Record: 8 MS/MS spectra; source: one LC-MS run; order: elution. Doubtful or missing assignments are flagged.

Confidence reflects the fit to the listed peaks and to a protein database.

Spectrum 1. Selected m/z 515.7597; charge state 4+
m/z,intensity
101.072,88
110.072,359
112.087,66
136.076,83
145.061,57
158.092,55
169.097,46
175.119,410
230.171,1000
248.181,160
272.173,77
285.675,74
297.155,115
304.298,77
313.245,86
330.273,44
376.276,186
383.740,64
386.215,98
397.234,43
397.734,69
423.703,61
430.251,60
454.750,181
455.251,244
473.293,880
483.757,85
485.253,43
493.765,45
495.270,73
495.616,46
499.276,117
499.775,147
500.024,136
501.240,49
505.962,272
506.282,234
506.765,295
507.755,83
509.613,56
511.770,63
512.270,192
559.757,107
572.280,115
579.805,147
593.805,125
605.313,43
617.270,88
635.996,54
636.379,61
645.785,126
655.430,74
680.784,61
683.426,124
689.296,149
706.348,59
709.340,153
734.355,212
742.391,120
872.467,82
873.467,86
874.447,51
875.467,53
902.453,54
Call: [+229.1629]-VSGPLSGN[+0.9840]SANHHADNPR
Confidence in the match: 0.85
Not ruled out: [+229.1629]-VSGPLSGNSAN[+0.9840]HHADNPR (prob. 0.10)
Too few site-determining ions to place the modification firmly.
Identified fragments, taking the likeliest candidate: 110.072 is imm H; 112.087 is imm R-NH3; 158.092 is y1-NH3; 175.119 is y1; 230.171 is whole tag; 272.173 is y2; 386.215 is y3; 423.703 is y7++; 473.293 is b3; 501.240 is y4; 559.757 is y10++; 572.280 is y5; 617.270 is y11++; 645.785 is y12++; 680.784 is y13-NH3++; 683.426 is b5; 689.296 is y13++; 709.340 is y6

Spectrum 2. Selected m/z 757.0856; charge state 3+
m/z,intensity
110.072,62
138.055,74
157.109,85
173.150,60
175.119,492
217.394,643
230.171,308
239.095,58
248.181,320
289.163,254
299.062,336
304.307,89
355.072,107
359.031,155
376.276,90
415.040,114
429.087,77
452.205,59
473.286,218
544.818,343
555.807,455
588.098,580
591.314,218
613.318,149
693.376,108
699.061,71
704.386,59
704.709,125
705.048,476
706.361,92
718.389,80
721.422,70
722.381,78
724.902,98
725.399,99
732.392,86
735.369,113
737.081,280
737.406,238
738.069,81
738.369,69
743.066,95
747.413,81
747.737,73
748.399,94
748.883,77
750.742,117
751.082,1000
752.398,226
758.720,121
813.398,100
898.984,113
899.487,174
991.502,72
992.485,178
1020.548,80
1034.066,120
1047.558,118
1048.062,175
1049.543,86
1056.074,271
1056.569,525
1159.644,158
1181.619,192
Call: [+229.1629]-GK[+229.1629]PSSEDEK[+229.1629]EAGGLR + a sodium ion in place of a proton (+21.982 Da) (site open)
Confidence in the match: 0.40
Identified fragments: 157.109 is y1-H2O; 175.119 is y1; 230.171 is whole tag; 473.286 is y5; 544.818 is y8++; 591.314 is b7++; 613.318 is y9++; 751.082 is precursor-H2O+++; 813.398 is y13++; 898.984 is b10++; 899.487 is b10++ isotope; 1048.062 is b14++; 1181.619 is b7

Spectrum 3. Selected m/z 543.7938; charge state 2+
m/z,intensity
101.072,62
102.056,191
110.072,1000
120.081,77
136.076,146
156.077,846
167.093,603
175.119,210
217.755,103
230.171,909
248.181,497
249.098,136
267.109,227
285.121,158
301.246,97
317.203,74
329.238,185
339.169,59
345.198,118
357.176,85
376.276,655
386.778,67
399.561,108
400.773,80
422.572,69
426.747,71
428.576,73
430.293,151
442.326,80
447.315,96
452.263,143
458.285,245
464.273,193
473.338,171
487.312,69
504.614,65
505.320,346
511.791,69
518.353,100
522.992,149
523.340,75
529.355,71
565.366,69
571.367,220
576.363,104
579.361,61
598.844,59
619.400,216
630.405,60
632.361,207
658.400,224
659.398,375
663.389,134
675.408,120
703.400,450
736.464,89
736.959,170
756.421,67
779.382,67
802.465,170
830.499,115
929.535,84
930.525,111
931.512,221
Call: [+229.1629]-SFPAAVEH
Confidence in the match: 0.99
Identified fragments: 102.056 is imm E; 110.072 is imm H; 120.081 is imm F; 156.077 is y1; 230.171 is whole tag; 267.109 is y2-H2O; 285.121 is y2; 317.203 is b1; 464.273 is b2; 632.361 is b4; 675.408 is a5; 703.400 is b5; 802.465 is b6; 931.512 is b7

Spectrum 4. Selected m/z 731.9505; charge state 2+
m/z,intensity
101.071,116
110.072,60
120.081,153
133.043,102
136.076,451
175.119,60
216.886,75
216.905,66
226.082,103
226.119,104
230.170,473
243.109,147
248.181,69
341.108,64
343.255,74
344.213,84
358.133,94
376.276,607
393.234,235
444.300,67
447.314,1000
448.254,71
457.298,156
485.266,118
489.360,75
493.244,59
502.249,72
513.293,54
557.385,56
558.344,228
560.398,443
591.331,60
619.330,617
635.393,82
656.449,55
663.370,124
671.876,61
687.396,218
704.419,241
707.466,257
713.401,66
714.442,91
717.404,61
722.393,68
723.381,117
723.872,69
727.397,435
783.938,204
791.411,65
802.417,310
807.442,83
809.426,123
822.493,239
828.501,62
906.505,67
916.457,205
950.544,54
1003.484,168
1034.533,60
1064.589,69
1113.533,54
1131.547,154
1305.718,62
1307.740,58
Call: [+229.1629]-TLLVGDSATK[+229.1629]
Confidence in the match: 0.65
Identified fragments: 230.170 is whole tag; 376.276 is y1; 444.300 is b2; 557.385 is b3; 635.393 is y4; 656.449 is b4; 807.442 is y6; 828.501 is b6; 906.505 is y7

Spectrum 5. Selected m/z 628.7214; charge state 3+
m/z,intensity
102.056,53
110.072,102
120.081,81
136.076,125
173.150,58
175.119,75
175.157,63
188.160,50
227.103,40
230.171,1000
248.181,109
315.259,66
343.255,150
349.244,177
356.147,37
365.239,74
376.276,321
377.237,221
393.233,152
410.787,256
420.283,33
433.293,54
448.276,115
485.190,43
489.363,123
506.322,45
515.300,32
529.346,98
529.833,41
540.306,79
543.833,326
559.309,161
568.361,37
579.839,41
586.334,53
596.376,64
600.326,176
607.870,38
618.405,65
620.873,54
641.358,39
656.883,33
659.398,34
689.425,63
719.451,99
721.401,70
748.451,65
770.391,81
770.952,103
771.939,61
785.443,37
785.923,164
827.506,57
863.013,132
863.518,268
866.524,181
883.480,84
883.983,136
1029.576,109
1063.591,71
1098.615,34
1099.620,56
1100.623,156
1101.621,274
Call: [+229.1629]-LYLEVTDSK[+229.1629]K[+229.1629] isolated at M+1
Confidence in the match: 0.95
Identified fragments: 102.056 is imm E; 136.076 is imm Y; 230.171 is whole tag; 315.259 is a1; 343.255 is b1; 376.276 is y1; 410.787 is y3++; 506.322 is b2; 568.361 is y6++; 689.425 is y8++; 748.451 is b4; 770.952 is y9++; 1063.591 is b7

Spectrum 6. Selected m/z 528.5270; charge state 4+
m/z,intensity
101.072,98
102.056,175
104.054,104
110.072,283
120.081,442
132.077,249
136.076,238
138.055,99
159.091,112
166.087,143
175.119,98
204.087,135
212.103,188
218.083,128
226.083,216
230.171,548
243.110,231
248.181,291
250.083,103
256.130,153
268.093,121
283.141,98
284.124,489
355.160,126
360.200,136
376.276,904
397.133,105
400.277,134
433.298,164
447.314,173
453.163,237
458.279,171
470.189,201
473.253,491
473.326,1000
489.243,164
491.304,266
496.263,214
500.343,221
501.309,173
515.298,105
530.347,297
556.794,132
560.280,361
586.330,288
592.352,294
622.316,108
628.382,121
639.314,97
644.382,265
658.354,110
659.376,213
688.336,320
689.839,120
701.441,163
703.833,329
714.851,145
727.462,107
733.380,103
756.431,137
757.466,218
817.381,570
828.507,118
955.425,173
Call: [+229.1629]-QDLPNAMNAAEITDK[+229.1629] + a sodium ion in place of a proton (+21.982 Da) (site open)
Confidence in the match: 0.90
Identified fragments: 101.072 is imm Q; 104.054 is imm M; 230.171 is whole tag; 376.276 is y1; 473.253 is b2; 491.304 is y2; 556.794 is y8++; 592.352 is y3; 622.316 is y9++; 714.851 is y11++

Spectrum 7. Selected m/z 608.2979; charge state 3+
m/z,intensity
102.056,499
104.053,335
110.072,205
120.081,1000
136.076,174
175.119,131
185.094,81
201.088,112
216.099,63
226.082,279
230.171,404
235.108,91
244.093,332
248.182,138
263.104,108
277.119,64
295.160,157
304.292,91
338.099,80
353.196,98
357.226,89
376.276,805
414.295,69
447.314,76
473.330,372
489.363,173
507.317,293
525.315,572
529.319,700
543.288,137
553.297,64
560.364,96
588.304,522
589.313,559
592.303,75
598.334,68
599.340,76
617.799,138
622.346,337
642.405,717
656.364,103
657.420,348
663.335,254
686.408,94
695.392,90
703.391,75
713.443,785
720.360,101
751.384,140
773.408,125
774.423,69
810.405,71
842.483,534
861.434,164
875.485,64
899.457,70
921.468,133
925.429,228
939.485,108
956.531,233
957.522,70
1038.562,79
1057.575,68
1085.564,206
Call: [+229.1629]-M[+15.9949]AGSAFDFEN[+0.9840]MK[+229.1629]
Confidence in the match: 0.99
Identified fragments: 102.056 is imm E; 104.053 is imm M; 120.081 is imm F; 216.099 is internal AGS; 230.171 is whole tag; 376.276 is y1; 507.317 is y2; 592.303 is b4; 599.340 is b5-CH4SO; 622.346 is y3; 663.335 is b5; 751.384 is y4; 810.405 is b6; 861.434 is b7-CH4SO; 925.429 is b7

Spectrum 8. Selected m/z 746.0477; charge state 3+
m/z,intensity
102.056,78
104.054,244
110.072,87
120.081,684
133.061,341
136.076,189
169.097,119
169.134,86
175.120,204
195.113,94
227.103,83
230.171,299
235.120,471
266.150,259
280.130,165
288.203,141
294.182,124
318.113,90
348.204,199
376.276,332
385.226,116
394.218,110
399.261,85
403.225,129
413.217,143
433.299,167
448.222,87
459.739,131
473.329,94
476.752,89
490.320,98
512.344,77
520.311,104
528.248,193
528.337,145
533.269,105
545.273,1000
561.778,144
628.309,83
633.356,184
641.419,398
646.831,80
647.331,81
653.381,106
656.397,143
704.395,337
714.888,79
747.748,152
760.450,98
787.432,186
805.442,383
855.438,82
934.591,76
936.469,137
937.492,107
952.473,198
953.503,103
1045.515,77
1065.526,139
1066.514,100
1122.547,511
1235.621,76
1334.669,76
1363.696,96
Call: [+229.1629]-FGQAATMEGIGAIGGTPPAFN
Confidence in the match: 0.99
Identified fragments: 102.056 is imm E; 104.054 is imm M; 120.081 is imm F; 133.061 is y1; 169.097 is internal PA; 195.113 is internal PP; 230.171 is whole tag; 266.150 is internal PPA; 280.130 is y2; 318.113 is internal MEG; 413.217 is internal PPAF; 448.222 is y4; 528.248 is y5-NH3; 545.273 is y5; 628.309 is y6-H2O; 633.356 is b4; 704.395 is b5; 787.432 is b6-H2O; 805.442 is b6; 855.438 is y9-H2O; 1065.526 is b8; 1122.547 is b9; 1235.621 is b10; 1363.696 is b12

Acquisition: Sample origin: Rattus norvegicus. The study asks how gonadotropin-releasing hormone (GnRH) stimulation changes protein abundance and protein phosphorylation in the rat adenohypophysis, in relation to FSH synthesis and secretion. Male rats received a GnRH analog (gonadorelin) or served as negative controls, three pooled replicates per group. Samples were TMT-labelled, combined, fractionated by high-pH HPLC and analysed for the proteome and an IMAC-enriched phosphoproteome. Sample details: material: adenohypophysis; multiplexed conditions: negative control and GnRH (gonadorelin) treated. Proteins were subjected to digestion with trypsin. Which instrument and fragmentation? Q Exactive HF and HCD.